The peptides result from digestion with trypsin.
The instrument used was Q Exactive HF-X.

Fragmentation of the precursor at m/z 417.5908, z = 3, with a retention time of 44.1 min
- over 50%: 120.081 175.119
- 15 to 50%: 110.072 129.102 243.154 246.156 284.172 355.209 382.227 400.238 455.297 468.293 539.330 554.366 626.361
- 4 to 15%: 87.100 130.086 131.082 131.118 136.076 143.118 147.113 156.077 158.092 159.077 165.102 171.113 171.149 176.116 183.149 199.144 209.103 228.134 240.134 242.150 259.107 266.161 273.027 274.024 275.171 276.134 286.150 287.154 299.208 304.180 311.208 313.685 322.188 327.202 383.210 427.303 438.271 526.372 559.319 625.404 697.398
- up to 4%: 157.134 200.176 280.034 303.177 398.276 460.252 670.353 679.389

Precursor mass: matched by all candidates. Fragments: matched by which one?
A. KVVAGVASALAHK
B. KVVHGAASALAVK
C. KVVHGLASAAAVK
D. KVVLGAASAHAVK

Option: A; peptide: KVVAGVASALAHK. Matches among the b and y ions: 12 for A, 1 for B, 1 for C and 1 for D.

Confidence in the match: 99%
Peak labels:
m/z 110.072: Imm-H
m/z 129.102: y(1)-H2O
m/z 130.086: y(1)-NH3
m/z 147.113: y(1)
m/z 200.176: a(2)
m/z 228.134: VAG internal
m/z 266.161: y(2)-H2O
m/z 284.172: y(2)
m/z 313.685: y(6)++
m/z 322.188: LAH internal
m/z 327.202: VVAG internal
m/z 355.209: y(3)
m/z 398.276: b(4)
m/z 427.303: a(5)
m/z 438.271: b(5)-NH3
m/z 455.297: b(5)
m/z 468.293: y(4)
m/z 526.372: a(6)
m/z 539.330: y(5)
m/z 554.366: b(6)
m/z 625.404: b(7)
m/z 626.361: y(6)
m/z 679.389: y(7)-H2O
m/z 697.398: y(7)